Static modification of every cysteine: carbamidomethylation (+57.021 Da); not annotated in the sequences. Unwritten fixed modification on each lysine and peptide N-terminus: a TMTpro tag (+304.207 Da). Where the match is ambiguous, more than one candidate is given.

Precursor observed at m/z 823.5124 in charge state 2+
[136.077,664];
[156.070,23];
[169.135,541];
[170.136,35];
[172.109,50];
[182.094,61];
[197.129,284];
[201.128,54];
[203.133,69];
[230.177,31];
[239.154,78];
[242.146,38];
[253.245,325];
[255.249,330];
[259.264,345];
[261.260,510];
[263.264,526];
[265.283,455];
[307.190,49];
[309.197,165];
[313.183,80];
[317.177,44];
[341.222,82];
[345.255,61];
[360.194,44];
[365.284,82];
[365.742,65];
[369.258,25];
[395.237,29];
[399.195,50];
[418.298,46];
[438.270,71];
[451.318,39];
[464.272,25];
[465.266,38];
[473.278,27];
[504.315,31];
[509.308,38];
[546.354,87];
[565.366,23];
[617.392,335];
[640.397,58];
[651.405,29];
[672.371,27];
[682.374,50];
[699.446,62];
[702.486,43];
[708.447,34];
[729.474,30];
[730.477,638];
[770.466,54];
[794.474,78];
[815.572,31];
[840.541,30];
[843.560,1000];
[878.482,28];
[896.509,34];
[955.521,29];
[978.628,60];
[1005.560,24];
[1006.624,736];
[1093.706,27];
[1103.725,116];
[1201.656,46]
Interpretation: LQALIYPVLQAL
Estimated probability: 99%
Molecular formula: C73[13C]7H133N15[15N]2O19
Theoretical neutral mass: 1645.0139 Da
Mass error: -2.2 ppm
Explained intensity: 41%
Cleavages seen: 6 of 11
Species: Cricetulus griseus
Peptide ends: one end was not made by the enzyme
Order taken from the database: P7-L12
Peak annotations:
[136.077,664] Y immonium;
[156.070,23] ?;
[169.135,541] ?;
[170.136,35] ?;
[172.109,50] ?;
[182.094,61] ?;
[197.129,284] ?;
[201.128,54] ?;
[203.133,69] ?;
[230.177,31] ?;
[239.154,78] ?;
[242.146,38] ?;
[253.245,325] ?;
[255.249,330] ?;
[259.264,345] ?;
[261.260,510] ?;
[263.264,526] ?;
[265.283,455] ?;
[307.190,49] ?;
[309.197,165] ?;
[313.183,80] ?;
[317.177,44] ?;
[341.222,82] ?;
[345.255,61] ?;
[360.194,44] ?;
[365.284,82] ?;
[365.742,65] ?;
[369.258,25] ?;
[395.237,29] ?;
[399.195,50] ?;
[418.298,46] b1;
[438.270,71] int PVLQ;
[451.318,39] ?;
[464.272,25] ?;
[465.266,38] ?;
[473.278,27] int IYPV;
[504.315,31] ?;
[509.308,38] int PVLQA;
[546.354,87] b2;
[565.366,23] ?;
[617.392,335] b3;
[640.397,58] y6;
[651.405,29] ?;
[672.371,27] ?;
[682.374,50] ?;
[699.446,62] ?;
[702.486,43] a4;
[708.447,34] ?;
[729.474,30] ?;
[730.477,638] b4;
[770.466,54] ?;
[794.474,78] ?;
[815.572,31] ?;
[840.541,30] ?;
[843.560,1000] b5;
[878.482,28] ?;
[896.509,34] ?;
[955.521,29] ?;
[978.628,60] a6;
[1005.560,24] ?;
[1006.624,736] b6;
[1093.706,27] ?;
[1103.725,116] ?;
[1201.656,46] ?

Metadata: The sample was taken from Cricetulus griseus. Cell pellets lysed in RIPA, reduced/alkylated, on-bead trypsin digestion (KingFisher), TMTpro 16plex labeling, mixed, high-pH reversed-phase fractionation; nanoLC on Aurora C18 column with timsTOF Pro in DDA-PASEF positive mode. The sample: run type: fraction series; strain: CHO-K1 GS; material: cells; extract: tryptic peptides, high pH reversed-phase fraction; fraction: fraction 4. Protease: trypsin. Measured on timsTOF Pro.